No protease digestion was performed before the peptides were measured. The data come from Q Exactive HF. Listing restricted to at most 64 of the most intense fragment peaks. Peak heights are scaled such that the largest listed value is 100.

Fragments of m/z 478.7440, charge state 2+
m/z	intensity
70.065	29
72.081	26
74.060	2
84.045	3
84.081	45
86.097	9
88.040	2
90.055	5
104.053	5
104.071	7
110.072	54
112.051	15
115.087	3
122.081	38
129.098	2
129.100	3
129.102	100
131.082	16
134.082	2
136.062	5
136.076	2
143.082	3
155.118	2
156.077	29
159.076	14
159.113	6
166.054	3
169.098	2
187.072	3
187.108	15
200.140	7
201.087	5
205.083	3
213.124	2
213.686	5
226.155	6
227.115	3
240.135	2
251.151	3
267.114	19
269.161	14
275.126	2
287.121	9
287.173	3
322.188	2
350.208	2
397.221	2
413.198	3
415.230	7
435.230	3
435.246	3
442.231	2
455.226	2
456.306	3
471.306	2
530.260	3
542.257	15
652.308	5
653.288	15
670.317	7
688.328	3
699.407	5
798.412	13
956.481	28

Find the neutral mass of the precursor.
From (m/z − 1.00728) × 2 we get 955.473 Da.

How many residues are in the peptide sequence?
A total of 9 residues.

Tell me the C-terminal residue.
Leucine or isoleucine (L/I).

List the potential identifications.
SAKQSGEHL (99%)

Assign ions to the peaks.
immonium H (110.072), immonium K-NH3 (84.081), prec (956.481), a2 (131.082), y6-NH3 (653.288), y5 (542.257), y2 (269.161), b2 (159.076), y7 (798.412), immonium L/I (86.097), y6 (670.317), b4 (415.230), y6-H2O (652.308), b7 (688.328), b8^2 (413.198), y2-H2O (251.151), b3 (287.173), y8^2 (435.230), immonium E-H2O (84.045), b4-H2O (397.221), y4 (455.226)

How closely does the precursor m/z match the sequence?
Theoretical m/z = 478.7434, thus error = +1.2 ppm.

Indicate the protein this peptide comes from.
Centrosomal protein of 295 kDa (CEP295, Q9C0D2, Homo sapiens), residues 1813 to 1821.